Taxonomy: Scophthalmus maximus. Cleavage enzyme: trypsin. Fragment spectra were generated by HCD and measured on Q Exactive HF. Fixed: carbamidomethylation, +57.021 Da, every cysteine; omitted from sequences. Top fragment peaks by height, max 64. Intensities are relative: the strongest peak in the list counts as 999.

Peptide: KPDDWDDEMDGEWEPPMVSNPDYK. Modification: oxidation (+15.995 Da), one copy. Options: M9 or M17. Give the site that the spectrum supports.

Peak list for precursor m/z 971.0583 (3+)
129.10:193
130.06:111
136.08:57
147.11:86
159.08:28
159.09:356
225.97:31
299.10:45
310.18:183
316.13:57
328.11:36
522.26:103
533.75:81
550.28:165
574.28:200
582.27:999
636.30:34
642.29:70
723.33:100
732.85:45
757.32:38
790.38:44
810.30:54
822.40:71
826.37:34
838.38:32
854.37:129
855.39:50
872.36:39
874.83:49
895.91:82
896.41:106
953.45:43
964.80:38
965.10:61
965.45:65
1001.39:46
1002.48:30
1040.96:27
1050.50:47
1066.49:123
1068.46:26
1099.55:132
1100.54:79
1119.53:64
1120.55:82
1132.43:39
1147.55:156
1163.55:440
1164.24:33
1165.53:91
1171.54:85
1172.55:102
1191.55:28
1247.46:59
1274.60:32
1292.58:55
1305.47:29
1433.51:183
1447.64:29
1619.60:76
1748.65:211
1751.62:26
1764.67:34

It sits on M17: KPDDWDDEMDGEWEPPM[Oxidation]VSNPDYK. The evidence from y10^2 at 582.27, y10 at 1163.55 and b14 at 1748.65 fits M17 and not M9.

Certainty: 99%
Assignments: 129.10 is y1-H2O, 136.08 is immonium Y, 147.11 is y1, 159.09 is immonium W, 310.18 is y2, 316.13 is internal EW, 328.11 is internal PDD, 522.26 is y4, 533.75 is y9^2, 550.28 is y10-CH4SO^2, 582.27 is y10^2, 636.30 is y5, 642.29 is b5, 723.33 is y6, 757.32 is b6, 810.30 is b13^2, 822.40 is y7, 872.36 is b7, 874.83 is b14^2, 1001.39 is b8, 1066.49 is y9, 1132.43 is b9, 1163.55 is y10, 1247.46 is b10, 1292.58 is y11, 1433.51 is b12, 1619.60 is b13, 1748.65 is b14